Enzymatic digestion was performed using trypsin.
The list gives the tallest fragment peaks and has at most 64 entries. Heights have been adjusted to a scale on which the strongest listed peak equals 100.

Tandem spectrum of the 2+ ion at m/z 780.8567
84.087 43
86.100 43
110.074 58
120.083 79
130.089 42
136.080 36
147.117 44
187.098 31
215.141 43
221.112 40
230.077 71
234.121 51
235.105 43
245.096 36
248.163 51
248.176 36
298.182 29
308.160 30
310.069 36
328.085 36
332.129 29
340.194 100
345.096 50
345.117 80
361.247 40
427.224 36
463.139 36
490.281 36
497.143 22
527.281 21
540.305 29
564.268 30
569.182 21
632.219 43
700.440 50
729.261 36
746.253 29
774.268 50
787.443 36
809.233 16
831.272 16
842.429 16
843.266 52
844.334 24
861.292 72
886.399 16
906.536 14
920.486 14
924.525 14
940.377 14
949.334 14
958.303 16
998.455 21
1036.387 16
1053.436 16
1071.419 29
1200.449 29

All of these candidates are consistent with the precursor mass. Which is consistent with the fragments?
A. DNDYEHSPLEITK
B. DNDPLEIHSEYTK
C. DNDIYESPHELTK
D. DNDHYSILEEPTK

Option A, DNDYEHSPLEITK. Matched ions (b and y): 10 for A, 2 for B, 5 for C and 2 for D.

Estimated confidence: 99%
Peaks accounted for:
y(2): 248.163
y(3): 361.247
y(4): 490.281
y(7): 787.443
y(8): 924.525
y(9)++: 527.281
b(2): 230.077
b(6): 774.268
b(7): 861.292
b(9): 1071.419
b(9)-H2O: 1053.436
imm H: 110.074